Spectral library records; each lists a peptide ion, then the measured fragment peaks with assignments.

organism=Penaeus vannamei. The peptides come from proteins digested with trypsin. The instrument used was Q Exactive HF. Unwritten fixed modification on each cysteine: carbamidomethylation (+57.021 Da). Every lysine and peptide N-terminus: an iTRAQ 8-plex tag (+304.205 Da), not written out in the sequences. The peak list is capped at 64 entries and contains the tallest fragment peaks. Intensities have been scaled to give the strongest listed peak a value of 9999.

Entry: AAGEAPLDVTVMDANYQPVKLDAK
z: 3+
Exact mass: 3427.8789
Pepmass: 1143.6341
m/z (Th),Int.,label
110.072,1157,
136.076,1267,imm Y
138.055,902,
139.086,757,
141.093,1589,
143.100,3683,
145.099,3969,
145.110,1343,
147.109,1645,
159.104,739,
161.110,757,
163.111,1666,
175.119,1448,
201.182,9317,
203.183,2217,
204.086,862,
205.190,1000,
219.192,7371,
221.194,1863,
223.200,1006,
253.078,1604,
305.209,3363,intact tag
323.217,1818,
326.171,2880,PLD internal
376.246,7934,b1
418.293,1036,
425.238,891,PLDV internal
447.284,3631,b2
451.315,3720,y1
504.302,1380,b3
508.276,1200,
515.278,1015,
522.353,5270,y2
564.813,984,
604.357,1578,
606.332,3935,
615.341,1958,b4-H2O
633.349,5645,b4
637.380,2048,y3
655.865,2653,
676.398,829,
689.945,3090,y7^2+
704.386,9999,b5
750.467,1953,y4
857.544,1119,
914.527,1665,b7
928.053,944,y11^2+
928.557,1322,y11^2+ isotope
962.476,933,
987.015,759,
1017.585,923,
1029.548,3827,b8
1074.675,763,
1128.616,2539,b9
1160.703,1957,
1161.692,873,
1182.761,808,y5
1211.655,1314,b10-H2O
1229.665,1432,b10
1269.641,1394,
1328.738,1097,b11
1378.889,4285,y7
1562.841,1506,
1574.808,845,b13
Estimated probability: 0.99

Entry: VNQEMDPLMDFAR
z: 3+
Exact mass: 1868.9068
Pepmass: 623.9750
m/z (Th),Int.,label
101.072,1013,imm Q
102.055,2496,imm E
104.053,2414,imm M
110.071,2768,
129.103,858,
130.066,1034,
136.075,1946,
139.087,807,
143.101,1855,
145.099,2575,
145.111,859,
153.108,1830,
157.097,1603,
158.080,1683,
159.092,1908,
160.087,1878,
163.098,1566,
163.112,1348,
175.119,2744,y1
183.149,2929,
185.093,821,
201.182,4448,
202.644,769,
203.184,1004,
211.144,1628,
219.192,4489,
221.195,1016,
225.043,1272,
226.083,800,
239.094,2098,
243.111,1171,
247.077,901,
253.079,6913,
256.167,953,
259.094,894,
259.667,740,
305.210,3916,intact tag
355.174,1040,
393.223,3496,y3
404.278,7236,b1
418.295,813,
425.218,1391,y7^2+
451.315,5820,
508.255,1714,y4
508.340,1063,
518.322,3288,b2
565.367,934,
639.293,4812,y5
646.381,3161,b3
676.354,2223,
752.373,1942,y6
753.390,739,
775.426,3088,b4
849.429,9999,y7
866.456,1874,
878.394,1511,
879.427,845,
886.501,1090,
964.454,1680,y8
979.541,1399,
1021.491,1566,b6
1022.508,770,
1090.520,775,
1095.506,1047,y9
Estimated probability: 0.99